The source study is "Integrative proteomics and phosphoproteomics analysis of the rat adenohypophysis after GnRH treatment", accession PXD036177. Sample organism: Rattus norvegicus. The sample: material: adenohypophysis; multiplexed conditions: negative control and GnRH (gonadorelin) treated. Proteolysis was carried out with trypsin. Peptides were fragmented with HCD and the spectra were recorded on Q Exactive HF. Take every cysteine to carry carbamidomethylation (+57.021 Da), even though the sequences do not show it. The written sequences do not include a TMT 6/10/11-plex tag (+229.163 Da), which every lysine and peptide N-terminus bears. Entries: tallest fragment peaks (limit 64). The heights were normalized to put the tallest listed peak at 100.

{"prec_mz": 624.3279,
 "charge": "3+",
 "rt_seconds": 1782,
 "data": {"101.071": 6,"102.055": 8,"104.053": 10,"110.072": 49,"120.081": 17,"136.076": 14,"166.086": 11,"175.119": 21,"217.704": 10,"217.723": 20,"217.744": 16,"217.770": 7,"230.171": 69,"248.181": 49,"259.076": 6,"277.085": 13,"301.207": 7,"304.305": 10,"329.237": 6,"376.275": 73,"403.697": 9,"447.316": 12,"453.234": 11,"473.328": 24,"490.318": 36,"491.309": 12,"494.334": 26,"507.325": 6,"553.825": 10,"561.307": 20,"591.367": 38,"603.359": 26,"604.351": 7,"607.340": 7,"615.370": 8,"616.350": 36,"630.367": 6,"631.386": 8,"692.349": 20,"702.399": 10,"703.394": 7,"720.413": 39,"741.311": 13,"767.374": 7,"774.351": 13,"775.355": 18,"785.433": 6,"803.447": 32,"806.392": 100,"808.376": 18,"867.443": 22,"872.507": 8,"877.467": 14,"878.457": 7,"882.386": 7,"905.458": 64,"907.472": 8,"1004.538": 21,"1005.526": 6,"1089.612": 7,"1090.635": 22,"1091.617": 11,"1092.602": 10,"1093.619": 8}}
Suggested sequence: TETMNVVM(ox)ETNK
Match confidence: firm
Close rivals: none close
Calculated mass: 1869.9582 Da; Precursor error: +2.0 ppm; Bonds covered: 9 of 11; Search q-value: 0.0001; Protein: Nucleoprotein TPR (Tpr, F1MA98); Taxon: Rattus norvegicus; Order not fixed by the main ion series: T1-T3
Fragment ions:
imm(E): 102.06
imm(M): 104.05
intact tag: 230.17
y1: 376.28
y2: 490.32
b3: 561.31
y3: 591.37
b4: 692.35
y4-H2O: 702.40
y4: 720.41
y5-CH4SO: 803.45
b5: 806.39
y5: 867.44
a6: 877.47
b6: 905.46